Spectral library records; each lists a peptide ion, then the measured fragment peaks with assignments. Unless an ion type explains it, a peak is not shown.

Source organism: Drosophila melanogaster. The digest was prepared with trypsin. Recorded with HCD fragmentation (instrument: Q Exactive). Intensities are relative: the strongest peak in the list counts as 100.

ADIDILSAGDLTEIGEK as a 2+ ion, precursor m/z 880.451
  129.102: 26% = y1-H2O
  130.086: 15% = y1-NH3
  147.113: 28% = y1
  159.077: 16% = a2
  173.128: 7% = internal LS-CO
  187.071: 25% = b2
  198.088: 24% = internal SAG-H2O
  199.181: 7% = internal IL-CO
  201.123: 30% = internal LS
  215.139: 8% = internal LT
  216.098: 11% = internal SAG
  227.175: 8% = internal IL
  229.118: 54% = internal DI
  300.156: 37% = b3
  333.180: 29% = y3
  342.203: 20% = internal IDI
  344.146: 19% = internal DID
  397.173: 8% = b4-H2O
  415.183: 100% = b4
  446.262: 35% = y4
  457.229: 7% = internal DIDI
  500.273: 17% = a5
  528.267: 34% = b5
  575.303: 13% = y5
  676.352: 15% = y6
  789.436: 17% = y7
  961.484: 35% = y9
  1032.521: 22% = y10
  1119.554: 62% = y11
  1232.640: 31% = y12
Reliability: near certain, 99%

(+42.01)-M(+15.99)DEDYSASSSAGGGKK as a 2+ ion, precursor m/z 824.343
  101.071: 5% = internal AG-CO
  102.055: 4% = immonium E
  129.066: 3% = internal AG
  129.102: 20% = y1-H2O
  130.086: 6% = y1-NH3
  136.076: 14% = immonium Y
  147.113: 9% = y1
  162.059: 7% = a1
  186.123: 6% = internal GK
  190.053: 100% = b1
  217.081: 7% = internal DE-CO
  241.081: 9% = b2-CH4SO
  245.076: 34% = internal DE
  251.101: 5% = internal YS
  275.208: 3% = y2
  287.070: 3% = b2-H2O
  300.165: 3% = internal GGGK
  305.080: 29% = b2
  332.226: 5% = y3
  342.093: 9% = internal DED-H2O
  360.103: 52% = internal DED
  370.124: 8% = b3-CH4SO
  389.252: 6% = y4
  434.124: 11% = b3
  446.272: 19% = y5
  485.150: 13% = b4-CH4SO
  517.308: 12% = y6
  523.167: 3% = internal DEDY
  531.140: 6% = b4-H2O
  549.150: 29% = b4
  550.274: 6% = y12++
  604.342: 15% = y7
  648.210: 3% = b5-CH4SO
  672.304: 3% = y14++
  691.374: 18% = y8
  760.387: 3% = y9-H2O
  778.405: 41% = y9
  792.345: 13% = p-CH4SO++
  815.334: 3% = p-H2O++
  849.442: 35% = y10
  918.464: 6% = y11-H2O
  936.473: 70% = y11
  1099.538: 26% = y12
  1197.535: 4% = y13-NH3
  1214.564: 20% = y13
  1458.633: 11% = y15
Reliability: near certain, 99%

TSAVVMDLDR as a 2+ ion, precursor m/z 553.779
  161.092: 30% = a2
  171.077: 63% = b2-H2O
  175.119: 91% = y1
  189.087: 28% = b2
  242.113: 71% = b3-H2O
  260.125: 68% = b3
  273.119: 100% = y2-NH3
  386.203: 49% = y3-NH3
  403.232: 37% = y3
  649.298: 46% = y5
  748.366: 92% = y6
  918.470: 38% = y8
Reliability: near certain, 99%

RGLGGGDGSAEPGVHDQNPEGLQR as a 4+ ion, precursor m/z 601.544
  101.071: 7% = immonium Q
  102.055: 42% = immonium E
  110.071: 37% = immonium H
  155.081: 13% = internal PG
  159.076: 9% = internal SA
  173.092: 8% = internal AE-CO
  175.119: 22% = y1
  201.087: 17% = internal AE
  253.093: 16% = internal HD
  303.177: 8% = y2
  350.192: 19% = y6++
  370.176: 15% = b9-H2O++
  384.234: 10% = b4
  391.207: 13% = internal PGVH
  441.255: 17% = b5
  473.282: 46% = y4
  498.278: 22% = b6
  506.235: 20% = internal PGVHD
  597.286: 38% = y10++
  613.305: 42% = b7
  634.291: 8% = internal PGVHDQ
  670.325: 32% = b8
  675.331: 11% = y12++
  699.377: 58% = y6
  714.853: 8% = y13-H2O++
  715.348: 16% = y13-NH3++
  723.856: 100% = y13++
  729.362: 14% = a9
  739.346: 38% = b9-H2O
  757.358: 34% = b9
  779.372: 19% = y14-H2O++
  800.399: 23% = a10
  810.382: 8% = b10-H2O
  813.422: 16% = y7
  828.396: 33% = b10
  924.459: 8% = y8-NH3
  929.439: 7% = a11
  941.478: 22% = y8
  957.439: 12% = b11
  1056.504: 31% = y9
  1193.563: 13% = y10
Reliability: very likely, 90%

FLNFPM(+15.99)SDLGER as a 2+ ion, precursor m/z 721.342
  102.055: 9% = immonium E
  120.081: 100% = immonium F
  159.076: 7% = internal GE-CO
  175.119: 15% = y1
  187.071: 15% = internal GE
  228.134: 13% = internal LN
  233.164: 70% = a2
  234.123: 31% = internal NF-CO
  245.096: 5% = internal PM(+15.99)
  261.159: 47% = b2
  262.118: 5% = internal NF
  358.177: 3% = b3-NH3
  361.182: 8% = y3
  375.202: 47% = b3
  428.711: 9% = y8-CH4SO++
  460.710: 37% = y8++
  474.266: 31% = y4
  494.277: 5% = a4
  522.269: 3% = b4
  534.245: 5% = y9++
  589.290: 4% = y5
  676.318: 12% = y6
  823.360: 9% = y7
  856.414: 92% = y8-CH4SO
  920.413: 56% = y8
  1003.481: 15% = y9-CH4SO
  1067.482: 9% = y9
  1117.527: 20% = y10-CH4SO
  1181.528: 9% = y10
Reliability: near certain, 99%

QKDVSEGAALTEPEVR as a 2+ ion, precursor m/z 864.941
  101.071: 11% = a1
  175.119: 36% = y1
  239.150: 56% = b2-H2O
  240.134: 41% = b2-NH3
  257.161: 11% = b2
  274.187: 55% = y2
  354.177: 13% = b3-H2O
  355.161: 46% = b3-NH3
  372.189: 27% = b3
  453.246: 13% = b4-H2O
  454.228: 21% = b4-NH3
  471.256: 11% = b4
  483.261: 18% = y4-NH3
  500.283: 83% = y4
  629.327: 17% = y5
  669.319: 13% = b6-H2O
  730.372: 39% = y6
  843.463: 27% = y7
  855.936: 51% = p-H2O++
  914.499: 48% = y8
  985.539: 20% = y9
  1042.553: 75% = y10
  1171.595: 42% = y11
  1258.630: 100% = y12
  1357.688: 24% = y13
  1472.717: 41% = y14
Reliability: near certain, 99%